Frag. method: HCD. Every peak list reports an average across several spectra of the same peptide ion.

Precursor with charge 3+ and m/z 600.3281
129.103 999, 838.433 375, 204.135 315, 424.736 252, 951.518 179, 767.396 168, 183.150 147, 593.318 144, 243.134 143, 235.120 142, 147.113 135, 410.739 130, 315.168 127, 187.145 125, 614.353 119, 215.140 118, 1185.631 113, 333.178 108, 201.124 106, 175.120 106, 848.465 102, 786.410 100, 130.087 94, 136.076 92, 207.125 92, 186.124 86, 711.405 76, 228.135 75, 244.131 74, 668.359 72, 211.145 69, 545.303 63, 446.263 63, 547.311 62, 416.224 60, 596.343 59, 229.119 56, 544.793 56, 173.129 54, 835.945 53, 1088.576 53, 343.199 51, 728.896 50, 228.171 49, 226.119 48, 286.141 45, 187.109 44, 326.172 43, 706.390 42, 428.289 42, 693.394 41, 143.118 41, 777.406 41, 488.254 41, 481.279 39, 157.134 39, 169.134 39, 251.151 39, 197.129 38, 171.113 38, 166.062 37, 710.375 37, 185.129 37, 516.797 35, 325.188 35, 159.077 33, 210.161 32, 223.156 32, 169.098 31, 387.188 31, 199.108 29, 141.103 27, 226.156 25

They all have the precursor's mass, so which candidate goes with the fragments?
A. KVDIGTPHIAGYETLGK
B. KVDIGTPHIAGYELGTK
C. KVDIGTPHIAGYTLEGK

Selected: C, KVDIGTPHIAGYTLEGK.

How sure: 0.99
Ion assignments: {"129.103": "y1-18", "838.433": "y8", "204.135": "y2", "424.736": "b8(2+)", "951.518": "y9", "767.396": "y7", "593.318": "y11(2+)", "243.134": "internal LE", "235.120": "internal PH", "147.113": "y1", "315.168": "y3-18", "187.145": "internal TL-28", "614.353": "b6", "215.140": "internal TL", "1185.631": "y11", "333.178": "y3", "201.124": "internal DI-28", "848.465": "b8", "786.410": "y15(2+)", "130.087": "y1-17", "136.076": "imm(Y)", "207.125": "internal PH-28", "186.124": "y2-18", "711.405": "b7", "668.359": "b13-18(2+)", "211.145": "b2-17", "545.303": "b11(2+)", "446.263": "y4", "547.311": "y5", "416.224": "b8-17(2+)", "596.343": "b6-18", "229.119": "internal DI", "544.793": "y10(2+)", "835.945": "y16(2+)", "1088.576": "y10", "343.199": "b3", "728.896": "y14(2+)", "228.171": "b2", "286.141": "internal DIG", "187.109": "y2-17", "326.172": "b3-17", "693.394": "b7-18", "143.118": "internal IG-28", "777.406": "y15-18(2+)", "481.279": "b9(2+)", "157.134": "internal IA-28", "251.151": "internal HI", "197.129": "internal TL-18", "171.113": "internal IG", "710.375": "y6", "185.129": "internal IA", "516.797": "b10(2+)", "325.188": "b3-18", "159.077": "internal GT", "210.161": "b2-18", "223.156": "internal HI-28", "387.188": "internal DIGT", "199.108": "internal TP"}